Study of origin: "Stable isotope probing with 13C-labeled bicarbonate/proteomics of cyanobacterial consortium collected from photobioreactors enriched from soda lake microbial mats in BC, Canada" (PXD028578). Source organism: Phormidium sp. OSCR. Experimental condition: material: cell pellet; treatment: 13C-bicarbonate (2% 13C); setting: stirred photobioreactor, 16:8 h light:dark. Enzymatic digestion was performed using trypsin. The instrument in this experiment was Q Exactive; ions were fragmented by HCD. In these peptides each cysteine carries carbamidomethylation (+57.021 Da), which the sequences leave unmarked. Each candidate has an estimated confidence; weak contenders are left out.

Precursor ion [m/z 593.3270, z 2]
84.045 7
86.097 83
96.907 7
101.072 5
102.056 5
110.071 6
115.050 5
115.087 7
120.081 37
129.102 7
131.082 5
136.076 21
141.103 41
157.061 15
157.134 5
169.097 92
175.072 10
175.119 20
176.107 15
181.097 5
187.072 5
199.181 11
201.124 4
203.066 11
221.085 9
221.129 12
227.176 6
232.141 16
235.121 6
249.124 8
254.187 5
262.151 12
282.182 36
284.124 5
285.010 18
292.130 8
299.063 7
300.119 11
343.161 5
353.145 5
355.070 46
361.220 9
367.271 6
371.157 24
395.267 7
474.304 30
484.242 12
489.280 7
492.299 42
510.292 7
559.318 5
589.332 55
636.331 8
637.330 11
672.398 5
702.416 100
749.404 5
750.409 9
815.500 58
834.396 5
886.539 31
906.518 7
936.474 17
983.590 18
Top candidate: SDPAILDLVSR - firm, 99%
Mods: none
Calculated mass: 1184.6401 Da
Error: -0.6 ppm
Matched intensity: 66%
Backbone bonds with an ion: 9 of 10
Measured neutral mass: 1184.639 Da
Order not fixed by the main ion series: S1-D2
Identified fragments:
702.416: y6
169.097: PA internal
86.097: L/I immonium
815.500: y7
589.332: y5
492.299: y9++
141.103: PA-CO internal
282.182: PAI internal
886.539: y8
474.304: y4
371.157: b4
175.119: y1
983.590: y9
484.242: b5
262.151: y2
300.119: b3
203.066: b2
199.181: IL-CO internal
175.072: a2
361.220: y3
395.267: PAIL internal
510.292: PAILD internal
227.176: IL internal
284.124: DPA internal
353.145: b4-H2O
343.161: a4